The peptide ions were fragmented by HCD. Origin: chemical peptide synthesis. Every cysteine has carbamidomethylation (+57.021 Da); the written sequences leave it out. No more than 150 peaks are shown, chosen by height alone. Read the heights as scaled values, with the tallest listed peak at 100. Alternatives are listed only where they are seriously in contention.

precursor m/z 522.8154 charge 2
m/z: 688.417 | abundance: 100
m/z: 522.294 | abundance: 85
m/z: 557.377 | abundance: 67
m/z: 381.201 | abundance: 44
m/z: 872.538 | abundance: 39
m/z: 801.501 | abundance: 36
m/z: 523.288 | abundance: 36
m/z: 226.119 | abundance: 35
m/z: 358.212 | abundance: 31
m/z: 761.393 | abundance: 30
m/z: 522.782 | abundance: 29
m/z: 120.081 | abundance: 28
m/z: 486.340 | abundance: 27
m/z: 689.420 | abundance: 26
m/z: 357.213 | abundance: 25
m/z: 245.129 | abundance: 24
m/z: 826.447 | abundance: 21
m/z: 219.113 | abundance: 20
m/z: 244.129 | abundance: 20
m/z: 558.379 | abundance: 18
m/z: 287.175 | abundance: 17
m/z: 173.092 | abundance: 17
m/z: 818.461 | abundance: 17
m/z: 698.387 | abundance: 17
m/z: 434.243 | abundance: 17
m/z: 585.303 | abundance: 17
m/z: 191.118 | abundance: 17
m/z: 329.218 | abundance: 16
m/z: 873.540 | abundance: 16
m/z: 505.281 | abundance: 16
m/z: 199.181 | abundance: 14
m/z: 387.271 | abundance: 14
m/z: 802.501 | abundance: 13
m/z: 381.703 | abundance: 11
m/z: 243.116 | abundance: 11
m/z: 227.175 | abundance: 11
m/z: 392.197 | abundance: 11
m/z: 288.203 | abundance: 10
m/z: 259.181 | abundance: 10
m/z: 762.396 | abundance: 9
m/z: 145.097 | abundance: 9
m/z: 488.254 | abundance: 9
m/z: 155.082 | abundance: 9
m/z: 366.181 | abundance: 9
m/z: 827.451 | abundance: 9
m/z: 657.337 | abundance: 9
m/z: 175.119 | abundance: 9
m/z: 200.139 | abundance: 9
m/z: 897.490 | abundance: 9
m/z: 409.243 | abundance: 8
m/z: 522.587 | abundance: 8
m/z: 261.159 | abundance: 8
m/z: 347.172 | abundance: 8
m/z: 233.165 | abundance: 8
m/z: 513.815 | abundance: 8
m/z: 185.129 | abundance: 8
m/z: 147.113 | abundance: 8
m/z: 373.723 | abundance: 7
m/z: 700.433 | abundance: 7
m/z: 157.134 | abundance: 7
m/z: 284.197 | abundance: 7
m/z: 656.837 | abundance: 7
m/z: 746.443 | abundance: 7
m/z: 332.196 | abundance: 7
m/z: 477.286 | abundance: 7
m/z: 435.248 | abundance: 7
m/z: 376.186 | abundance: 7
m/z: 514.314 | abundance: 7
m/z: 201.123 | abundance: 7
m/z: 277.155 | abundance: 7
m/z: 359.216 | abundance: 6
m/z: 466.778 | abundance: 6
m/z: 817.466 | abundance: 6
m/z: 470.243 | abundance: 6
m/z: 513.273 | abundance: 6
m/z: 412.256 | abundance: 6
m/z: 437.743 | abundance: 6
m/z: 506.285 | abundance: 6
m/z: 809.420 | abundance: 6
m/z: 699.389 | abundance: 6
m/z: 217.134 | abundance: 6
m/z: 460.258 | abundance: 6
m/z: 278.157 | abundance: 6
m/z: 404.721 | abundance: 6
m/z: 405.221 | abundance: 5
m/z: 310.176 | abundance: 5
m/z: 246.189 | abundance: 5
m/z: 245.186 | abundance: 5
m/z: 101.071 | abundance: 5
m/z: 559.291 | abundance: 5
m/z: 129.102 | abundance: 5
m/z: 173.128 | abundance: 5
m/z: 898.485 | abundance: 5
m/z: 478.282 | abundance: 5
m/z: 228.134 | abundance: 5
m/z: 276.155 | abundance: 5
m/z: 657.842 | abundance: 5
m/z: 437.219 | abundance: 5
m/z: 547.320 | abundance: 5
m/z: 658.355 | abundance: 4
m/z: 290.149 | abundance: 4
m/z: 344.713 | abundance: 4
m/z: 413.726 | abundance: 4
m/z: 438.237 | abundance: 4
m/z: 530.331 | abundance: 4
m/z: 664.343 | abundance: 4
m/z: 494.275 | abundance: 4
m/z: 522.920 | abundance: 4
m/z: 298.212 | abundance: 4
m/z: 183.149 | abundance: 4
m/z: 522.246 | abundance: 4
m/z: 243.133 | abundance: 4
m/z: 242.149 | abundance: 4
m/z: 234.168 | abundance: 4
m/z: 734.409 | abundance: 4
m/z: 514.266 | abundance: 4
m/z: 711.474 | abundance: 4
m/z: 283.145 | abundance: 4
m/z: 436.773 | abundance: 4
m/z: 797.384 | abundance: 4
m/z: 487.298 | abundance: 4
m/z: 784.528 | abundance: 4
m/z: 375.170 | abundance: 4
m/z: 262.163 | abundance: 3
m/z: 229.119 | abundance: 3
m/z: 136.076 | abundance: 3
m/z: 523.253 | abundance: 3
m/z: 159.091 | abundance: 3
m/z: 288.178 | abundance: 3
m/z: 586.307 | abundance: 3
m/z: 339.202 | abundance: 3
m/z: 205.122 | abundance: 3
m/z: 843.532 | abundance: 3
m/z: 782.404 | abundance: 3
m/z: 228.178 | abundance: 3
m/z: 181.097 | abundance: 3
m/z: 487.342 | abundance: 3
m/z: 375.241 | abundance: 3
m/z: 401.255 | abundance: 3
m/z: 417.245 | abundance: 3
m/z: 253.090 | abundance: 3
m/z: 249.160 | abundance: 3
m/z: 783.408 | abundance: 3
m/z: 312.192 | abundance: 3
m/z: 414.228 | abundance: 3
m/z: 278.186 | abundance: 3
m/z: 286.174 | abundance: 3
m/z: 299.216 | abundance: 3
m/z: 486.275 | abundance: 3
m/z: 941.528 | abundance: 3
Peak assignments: y1 175.119; y2 288.203; y3 387.271; y4 486.340; y5 557.377; y6 688.417; y6++ 344.713; y7 801.501; y7++ 401.255; y8 872.538; y8++ 436.773; y9++ 487.298; b2 173.092; b3 244.129; b4 357.213; b5 488.254; b6 559.291; b7 658.355; b2-H2O 155.082; b3-H2O 226.119; b4-H2O 339.202; b5-H2O 470.243; a2 145.097; a4 329.218; a5 460.258; precursor-H2O++ 513.815; internal TAL 286.174; y4 M+1 487.342; precursor-H2O++ M+1 514.314; y5 M+1 558.379; y6 M+1 689.420; y7 M+1 802.501; y8 M+1 873.540
Interpretation: ATALMAVVLR, confident
Monoisotopic mass: 1043.6161 Da
Mass error: +0.1 ppm
Bond coverage: 9 of 9
Order taken from the database: none